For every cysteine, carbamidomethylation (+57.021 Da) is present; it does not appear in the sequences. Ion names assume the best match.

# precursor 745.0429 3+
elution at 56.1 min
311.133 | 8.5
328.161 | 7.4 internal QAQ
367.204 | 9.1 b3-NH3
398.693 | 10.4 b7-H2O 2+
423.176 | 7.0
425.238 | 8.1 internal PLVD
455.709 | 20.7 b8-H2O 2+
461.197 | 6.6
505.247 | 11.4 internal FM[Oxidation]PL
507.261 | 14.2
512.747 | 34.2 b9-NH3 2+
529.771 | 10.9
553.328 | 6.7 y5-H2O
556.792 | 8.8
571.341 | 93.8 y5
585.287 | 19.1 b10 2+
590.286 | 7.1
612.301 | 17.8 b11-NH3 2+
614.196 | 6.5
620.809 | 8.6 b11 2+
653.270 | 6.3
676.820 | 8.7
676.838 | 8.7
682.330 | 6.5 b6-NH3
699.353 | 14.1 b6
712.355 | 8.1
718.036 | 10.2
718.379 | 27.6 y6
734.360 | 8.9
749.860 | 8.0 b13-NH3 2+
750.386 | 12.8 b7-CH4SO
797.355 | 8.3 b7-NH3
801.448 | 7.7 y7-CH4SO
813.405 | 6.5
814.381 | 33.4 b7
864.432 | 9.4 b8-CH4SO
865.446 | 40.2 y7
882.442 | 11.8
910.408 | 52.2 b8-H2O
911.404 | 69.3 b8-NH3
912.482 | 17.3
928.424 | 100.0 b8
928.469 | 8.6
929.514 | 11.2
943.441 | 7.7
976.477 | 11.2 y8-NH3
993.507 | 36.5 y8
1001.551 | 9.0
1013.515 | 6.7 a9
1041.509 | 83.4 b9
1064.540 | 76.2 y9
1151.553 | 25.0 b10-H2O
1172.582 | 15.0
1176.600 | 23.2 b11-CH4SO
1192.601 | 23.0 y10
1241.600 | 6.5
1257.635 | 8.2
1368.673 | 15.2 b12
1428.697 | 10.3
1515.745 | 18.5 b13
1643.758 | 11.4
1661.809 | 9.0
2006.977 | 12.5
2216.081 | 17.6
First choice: QVRPM[Oxidation]ADNLQAQFM[Oxidation]PLVDK
Conf.: secure, 99%
Formula: C96H157N27O30S2
Calculated monoisotopic mass: 2232.1031 Da
Precursor mass error: +1.7 ppm
Bonds covered: 9 of 18
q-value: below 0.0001
Precursor neutral mass: 2232.107 Da
Order taken from the database: Q1-A6, P15-K19

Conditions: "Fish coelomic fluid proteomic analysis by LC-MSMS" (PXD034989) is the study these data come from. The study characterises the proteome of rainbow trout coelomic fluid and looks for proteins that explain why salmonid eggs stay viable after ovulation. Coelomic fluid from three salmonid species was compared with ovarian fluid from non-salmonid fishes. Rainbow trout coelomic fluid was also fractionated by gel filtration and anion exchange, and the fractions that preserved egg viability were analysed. Digestion enzyme: trypsin. Mass spectrometer used: timsTOF Pro.